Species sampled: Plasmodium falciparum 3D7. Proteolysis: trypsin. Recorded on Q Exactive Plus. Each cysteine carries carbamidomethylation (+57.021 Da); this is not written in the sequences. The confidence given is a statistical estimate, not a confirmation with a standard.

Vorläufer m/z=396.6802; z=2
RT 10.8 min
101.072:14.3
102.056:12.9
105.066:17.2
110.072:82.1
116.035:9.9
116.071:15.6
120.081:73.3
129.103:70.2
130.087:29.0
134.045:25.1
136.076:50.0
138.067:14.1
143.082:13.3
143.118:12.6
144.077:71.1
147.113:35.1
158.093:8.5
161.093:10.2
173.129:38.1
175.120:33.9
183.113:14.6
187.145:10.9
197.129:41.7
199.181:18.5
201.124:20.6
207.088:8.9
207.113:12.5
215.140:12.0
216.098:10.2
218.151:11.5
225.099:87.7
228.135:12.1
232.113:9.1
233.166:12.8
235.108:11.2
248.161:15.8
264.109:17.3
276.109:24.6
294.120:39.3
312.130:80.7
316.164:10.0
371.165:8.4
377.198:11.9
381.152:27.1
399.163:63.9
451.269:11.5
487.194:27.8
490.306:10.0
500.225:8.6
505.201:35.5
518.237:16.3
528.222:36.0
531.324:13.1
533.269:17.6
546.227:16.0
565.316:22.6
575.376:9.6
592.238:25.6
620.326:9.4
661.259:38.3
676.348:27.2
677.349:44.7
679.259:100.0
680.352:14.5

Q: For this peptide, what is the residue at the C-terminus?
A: Aspartate, i.e. D.

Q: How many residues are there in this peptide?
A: It contains 7 residues.

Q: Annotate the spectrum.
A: 110.072 -> imm H; 312.130 -> int(SSH); 120.081 -> imm F; 399.163 -> int(SSHS); 294.120 -> int(SSH-H2O); 661.259 -> y6-H2O; 173.129 -> a2; 505.201 -> y4; 487.194 -> y4-H2O; 592.238 -> y5; 134.045 -> y1; 201.124 -> b2; 183.113 -> b2-H2O; 116.035 -> y1-H2O

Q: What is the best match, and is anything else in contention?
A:
  ISSHSFD - 95%